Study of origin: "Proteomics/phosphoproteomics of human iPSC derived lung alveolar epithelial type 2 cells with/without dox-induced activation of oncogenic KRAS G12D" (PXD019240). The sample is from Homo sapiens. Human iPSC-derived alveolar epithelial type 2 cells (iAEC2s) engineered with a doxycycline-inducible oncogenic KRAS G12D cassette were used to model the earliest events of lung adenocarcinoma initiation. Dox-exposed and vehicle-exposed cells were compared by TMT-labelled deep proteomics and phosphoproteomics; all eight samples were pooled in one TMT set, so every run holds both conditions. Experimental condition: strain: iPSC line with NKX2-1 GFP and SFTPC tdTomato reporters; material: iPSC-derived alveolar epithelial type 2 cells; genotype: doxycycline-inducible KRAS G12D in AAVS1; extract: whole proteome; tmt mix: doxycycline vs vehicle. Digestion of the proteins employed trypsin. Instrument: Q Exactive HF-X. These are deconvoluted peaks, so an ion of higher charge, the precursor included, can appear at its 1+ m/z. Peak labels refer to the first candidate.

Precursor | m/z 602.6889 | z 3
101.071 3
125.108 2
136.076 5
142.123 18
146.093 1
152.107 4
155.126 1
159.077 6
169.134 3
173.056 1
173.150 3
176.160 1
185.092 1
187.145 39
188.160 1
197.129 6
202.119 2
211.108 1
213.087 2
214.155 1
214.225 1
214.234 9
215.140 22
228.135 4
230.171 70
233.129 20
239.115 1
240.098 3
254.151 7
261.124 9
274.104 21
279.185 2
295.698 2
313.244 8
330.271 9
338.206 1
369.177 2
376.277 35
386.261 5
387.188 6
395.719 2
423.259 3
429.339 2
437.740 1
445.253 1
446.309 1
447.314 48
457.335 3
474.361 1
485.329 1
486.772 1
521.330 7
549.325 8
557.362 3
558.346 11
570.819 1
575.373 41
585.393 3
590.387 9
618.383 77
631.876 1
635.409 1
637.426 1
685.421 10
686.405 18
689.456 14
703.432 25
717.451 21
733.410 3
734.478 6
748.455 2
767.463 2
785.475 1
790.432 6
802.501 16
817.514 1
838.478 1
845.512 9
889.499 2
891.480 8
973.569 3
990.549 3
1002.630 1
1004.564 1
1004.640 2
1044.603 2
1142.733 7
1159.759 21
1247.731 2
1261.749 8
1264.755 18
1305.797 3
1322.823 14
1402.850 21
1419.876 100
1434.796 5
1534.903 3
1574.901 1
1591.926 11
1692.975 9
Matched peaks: y1 at 376.277; y2 at 447.314; y3 at 575.373; y4 at 703.432; y5 at 802.501; y6 at 1159.759; y7 at 1322.823; y8 at 1419.876; y9 at 1534.903; y10 at 1591.926; y11 at 1692.975; b2 at 215.140; b4 at 387.188; b7 at 1004.564; y3-H2O at 557.362; y3-NH3 at 558.346; y4-H2O at 685.421; y4-NH3 at 686.405; y5-NH3 at 785.475; y6-NH3 at 1142.733; y7-NH3 at 1305.797; y8-NH3 at 1402.850; y10-NH3 at 1574.901; y11-NH3²⁺ at 838.478; b2-H2O at 197.129; b3-H2O at 254.151; b4-H2O at 369.177; a2 at 187.145; TG internal at 159.077; GD internal at 173.056; DP-CO internal at 185.092; DP internal at 213.087; VQ internal at 228.135; PY-CO internal at 233.129; PY internal at 261.124; TGD internal at 274.104; K[TMT6plex]V-CO internal at 429.339; K[TMT6plex]V internal at 457.335; YK[TMT6plex] internal at 521.330; K[TMT6plex]VQ internal at 585.393; PYK[TMT6plex] internal at 618.383; PYK[TMT6plex]V internal at 717.451; DPYK[TMT6plex] internal at 733.410; YK[TMT6plex]VQ internal at 748.455; PYK[TMT6plex]VQ internal at 845.512; PYK[TMT6plex]VQQ internal at 973.569; Imm-Q at 101.071; Imm-Y at 136.076; intact tag at 230.171
Peptide: ITGDPYK[TMT6plex]VQQAK[TMT6plex] (0.99)
Chemical formula: C76[13C]8H138N18[15N]2O23
Precursor mass error: -0.2 ppm
Explained intensity: 80%
Backbone bonds with an ion: 11 of 11
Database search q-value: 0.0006
Protein match: Far upstream element-binding protein 1 (FUBP1, Q96AE4)
Protein's organism: Homo sapiens
Precursor neutral mass: 1805.045 Da
Order taken from the database: none